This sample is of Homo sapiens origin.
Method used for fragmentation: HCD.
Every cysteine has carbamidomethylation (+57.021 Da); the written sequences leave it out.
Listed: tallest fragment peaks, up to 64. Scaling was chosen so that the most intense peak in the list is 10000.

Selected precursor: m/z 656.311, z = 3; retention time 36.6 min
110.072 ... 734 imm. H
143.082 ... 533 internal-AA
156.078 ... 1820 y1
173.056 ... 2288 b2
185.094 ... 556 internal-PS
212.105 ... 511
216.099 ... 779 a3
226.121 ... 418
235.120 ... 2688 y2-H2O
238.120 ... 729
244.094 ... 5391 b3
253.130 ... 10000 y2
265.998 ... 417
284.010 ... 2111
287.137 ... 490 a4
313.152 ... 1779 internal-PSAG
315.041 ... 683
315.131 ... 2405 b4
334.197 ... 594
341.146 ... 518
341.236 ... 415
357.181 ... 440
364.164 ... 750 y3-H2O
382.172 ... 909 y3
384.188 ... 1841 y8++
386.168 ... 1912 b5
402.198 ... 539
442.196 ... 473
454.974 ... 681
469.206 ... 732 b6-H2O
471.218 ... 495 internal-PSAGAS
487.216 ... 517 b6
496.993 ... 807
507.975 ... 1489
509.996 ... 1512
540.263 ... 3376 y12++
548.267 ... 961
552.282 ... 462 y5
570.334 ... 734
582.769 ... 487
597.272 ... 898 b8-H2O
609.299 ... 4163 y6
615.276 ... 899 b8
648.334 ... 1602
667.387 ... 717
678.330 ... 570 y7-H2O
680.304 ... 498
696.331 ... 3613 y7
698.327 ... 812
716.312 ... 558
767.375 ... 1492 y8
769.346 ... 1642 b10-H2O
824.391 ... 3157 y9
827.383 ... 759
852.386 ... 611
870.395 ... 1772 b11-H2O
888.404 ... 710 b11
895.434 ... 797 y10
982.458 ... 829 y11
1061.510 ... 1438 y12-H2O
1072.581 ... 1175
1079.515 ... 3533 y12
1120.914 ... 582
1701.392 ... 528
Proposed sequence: DGAAATGATATPSAGASGGLQ(deam)PH (prob. 0.99)
Molecular formula: C80H127N25O33
Calculated mass: 1965.9028 Da
Cleavages seen: 17 of 22
From protein: Protein Smaug homolog 1 (SAMD4A, Q9UPU9)